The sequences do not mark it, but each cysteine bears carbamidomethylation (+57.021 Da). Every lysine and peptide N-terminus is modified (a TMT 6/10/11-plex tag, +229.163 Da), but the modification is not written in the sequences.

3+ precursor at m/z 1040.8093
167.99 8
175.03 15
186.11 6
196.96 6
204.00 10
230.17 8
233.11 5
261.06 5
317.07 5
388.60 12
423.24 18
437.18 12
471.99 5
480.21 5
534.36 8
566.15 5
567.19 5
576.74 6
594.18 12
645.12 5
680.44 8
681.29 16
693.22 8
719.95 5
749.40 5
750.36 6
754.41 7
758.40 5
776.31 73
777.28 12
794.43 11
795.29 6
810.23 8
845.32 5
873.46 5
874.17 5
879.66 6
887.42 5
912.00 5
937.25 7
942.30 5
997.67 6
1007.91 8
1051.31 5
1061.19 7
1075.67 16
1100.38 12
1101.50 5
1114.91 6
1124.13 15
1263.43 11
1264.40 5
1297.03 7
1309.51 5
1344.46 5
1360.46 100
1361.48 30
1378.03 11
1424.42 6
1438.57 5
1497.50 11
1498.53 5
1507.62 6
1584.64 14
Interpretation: SYNVT(+79.97)PPPIEESHPYYQEIYNDR
Conf.: secure, 99%
PTMs: phosphorylation on T5 | Error: -1.8 ppm | Intensity explained: 69% | Source protein: Bisphosphoglycerate mutase (BPGM, P07738) | Location: 118-140 | Species: Homo sapiens | Measured neutral mass: 3119.406 Da
Ion assignments:
167.99 8 unassigned
175.03 15 y1
186.11 6 unassigned
196.96 6 unassigned
204.00 10 unassigned
230.17 8 unassigned
233.11 5 unassigned
261.06 5 unassigned
317.07 5 b1
388.60 12 b5-H3PO4^2
423.24 18 unassigned
437.18 12 b6-H3PO4^2
471.99 5 unassigned
480.21 5 b2
534.36 8 b8-H3PO4^2
566.15 5 unassigned
567.19 5 y4
576.74 6 unassigned
594.18 12 b3
645.12 5 unassigned
680.44 8 unassigned
681.29 16 y10^2
693.22 8 b4
719.95 5 b11-H3PO4^2
749.40 5 y11^2
750.36 6 unassigned
754.41 7 unassigned
758.40 5 unassigned
776.31 73 b5-H3PO4
777.28 12 b5-H3PO4 13C
794.43 11 unassigned
795.29 6 unassigned
810.23 8 unassigned
845.32 5 unassigned
873.46 5 b6-H3PO4
874.17 5 b5
879.66 6 unassigned
887.42 5 unassigned
912.00 5 unassigned
937.25 7 y7
942.30 5 unassigned
997.67 6 unassigned
1007.91 8 unassigned
1051.31 5 b7-NH3
1061.19 7 unassigned
1075.67 16 y17^2
1100.38 12 y8
1101.50 5 y8 13C
1114.91 6 y18-H2O^2
1124.13 15 y18^2
1263.43 11 y9
1264.40 5 y9 13C
1297.03 7 unassigned
1309.51 5 b10-H3PO4
1344.46 5 unassigned
1360.46 100 y10
1361.48 30 y10 13C
1378.03 11 unassigned
1424.42 6 b22-H3PO4^2
1438.57 5 b11-H3PO4
1497.50 11 y11
1498.53 5 y11 13C
1507.62 6 unassigned
1584.64 14 y12

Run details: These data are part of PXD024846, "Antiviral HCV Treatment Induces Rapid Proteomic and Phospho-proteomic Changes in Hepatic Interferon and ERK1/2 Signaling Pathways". Sample organism: Homo sapiens. Sample conditions: material: liver biopsy; clinical group: chronic hepatitis C virus infection; treatment: before and after direct-acting antiviral therapy mixed in TMT plex. Note that the instrument was Orbitrap Fusion. The fragment scans are low resolution (about ±0.5 m/z).